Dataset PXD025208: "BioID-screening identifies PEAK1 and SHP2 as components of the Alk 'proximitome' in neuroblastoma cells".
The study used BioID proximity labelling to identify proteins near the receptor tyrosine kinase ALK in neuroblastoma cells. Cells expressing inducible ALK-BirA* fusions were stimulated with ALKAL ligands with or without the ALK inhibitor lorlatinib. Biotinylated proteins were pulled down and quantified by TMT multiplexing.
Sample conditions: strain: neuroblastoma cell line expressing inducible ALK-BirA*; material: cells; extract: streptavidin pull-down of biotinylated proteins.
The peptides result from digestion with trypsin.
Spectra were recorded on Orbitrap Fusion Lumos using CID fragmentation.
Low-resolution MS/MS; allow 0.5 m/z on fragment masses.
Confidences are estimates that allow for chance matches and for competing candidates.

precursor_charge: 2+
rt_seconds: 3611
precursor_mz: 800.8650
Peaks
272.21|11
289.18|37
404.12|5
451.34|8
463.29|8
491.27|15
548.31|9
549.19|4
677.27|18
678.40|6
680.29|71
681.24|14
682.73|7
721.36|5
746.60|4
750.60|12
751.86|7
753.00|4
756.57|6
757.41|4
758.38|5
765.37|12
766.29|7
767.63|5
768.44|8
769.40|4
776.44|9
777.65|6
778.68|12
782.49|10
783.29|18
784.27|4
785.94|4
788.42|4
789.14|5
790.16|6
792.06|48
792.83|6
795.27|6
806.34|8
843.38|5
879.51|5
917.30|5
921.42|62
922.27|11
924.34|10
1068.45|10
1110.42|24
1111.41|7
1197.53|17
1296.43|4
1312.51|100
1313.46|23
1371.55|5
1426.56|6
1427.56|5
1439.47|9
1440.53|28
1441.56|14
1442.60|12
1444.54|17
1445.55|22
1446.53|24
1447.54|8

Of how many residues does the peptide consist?
It has 10 residues.

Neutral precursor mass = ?
By the relation M = (m/z − 1.00728) × 2, M is 1599.715 Da.

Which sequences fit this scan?
1. [TMTpro]-WGEEDFEDNR, 99%

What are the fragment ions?
- b8, 1312.51
- y5, 680.29
- b5, 921.42
- precursor-18^2, 792.06
- y2, 289.18
- y9, 1110.42
- b8 iso1, 1313.46
- b3, 677.27
- b7, 1197.53
- b1, 491.27
- y5 iso1, 681.24
- b5 iso1, 922.27
- y2-17, 272.21
- b6, 1068.45
- y7, 924.34
- b2, 548.31
- b4, 806.34
- a1, 463.29
- y9 iso1, 1111.41
- b3 iso1, 678.40
- y6, 795.27
- b9, 1426.56
- b9 iso1, 1427.56
- y3, 404.12
- b4-18, 788.42
- b2 iso1, 549.19

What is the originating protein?
DEP domain-containing protein 1B (DEPDC1B, Q8WUY9), residues 92 to 101.

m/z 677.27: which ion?
m/z: 677.27 | Ion: b3 | Description: the first 3 residues (WGE), charge 1+

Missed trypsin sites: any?
Missed sites: 0.